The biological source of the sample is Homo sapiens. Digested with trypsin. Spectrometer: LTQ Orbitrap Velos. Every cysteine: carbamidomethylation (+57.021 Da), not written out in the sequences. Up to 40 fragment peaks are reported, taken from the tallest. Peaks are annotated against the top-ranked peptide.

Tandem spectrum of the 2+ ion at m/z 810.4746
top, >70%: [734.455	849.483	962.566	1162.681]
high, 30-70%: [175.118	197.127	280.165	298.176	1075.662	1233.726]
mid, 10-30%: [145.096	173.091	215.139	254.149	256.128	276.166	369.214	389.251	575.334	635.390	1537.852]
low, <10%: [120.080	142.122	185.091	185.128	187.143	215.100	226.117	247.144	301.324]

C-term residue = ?
It is arginine (R).

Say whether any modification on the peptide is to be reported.
None.

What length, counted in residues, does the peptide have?
15 residues.

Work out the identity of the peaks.
| m/z | ion |
|---|---|
| 120.08 | imm F |
| 145.10 | int TA-CO |
| 173.09 | int TA |
| 175.12 | y1 |
| 187.14 | a2 |
| 197.13 | b2-H2O |
| 215.10 | int DV |
| 215.14 | b2 |
| 247.14 | int VF |
| 276.17 | y2 |
| 298.18 | b3-H2O |
| 369.21 | b4-H2O |
| 389.25 | y3 |
| 635.39 | y5 |
| 734.46 | y6 |
| 849.48 | y7 |
| 962.57 | y8 |
| 1162.68 | y10 |
| 1233.73 | y11 |

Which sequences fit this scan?
  LTTAASLLDVFVLTR: 99%

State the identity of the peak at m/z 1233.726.
m/z 1233.726: y11, the last 11 residues (ASLLDVFVLTR), charge 1+.